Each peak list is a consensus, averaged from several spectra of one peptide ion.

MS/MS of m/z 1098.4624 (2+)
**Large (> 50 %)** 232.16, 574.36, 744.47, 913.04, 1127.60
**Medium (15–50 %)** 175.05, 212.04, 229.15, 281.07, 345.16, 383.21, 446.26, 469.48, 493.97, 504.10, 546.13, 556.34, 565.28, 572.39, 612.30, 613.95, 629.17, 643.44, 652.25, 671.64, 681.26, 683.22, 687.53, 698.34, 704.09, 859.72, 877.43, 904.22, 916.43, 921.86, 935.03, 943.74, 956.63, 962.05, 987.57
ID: WSPNGMNDS[+79.9663]PNGDGIQTIGR
Probability correct: 0.75
Not ruled out: WS[+79.9663]PNGMNDSPNGDGIQTIGR [0.25]
The fragments leave the site open.
Fragment annotation for the first candidate: y1 (175.05), y2 (232.16), y3 (345.16), y4 (446.26), y5-H2O (556.34), y5 (574.36), y6 (687.53), y7 (744.47), y18-H3PO4++ (913.04), y9 (916.43), y19-H3PO4++ (956.63), y18++ (962.05), y11 (1127.60)

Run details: Derived from Zea mays. The method of fragmentation was HCD. Fragment masses are of low resolution, good to about 0.5 m/z.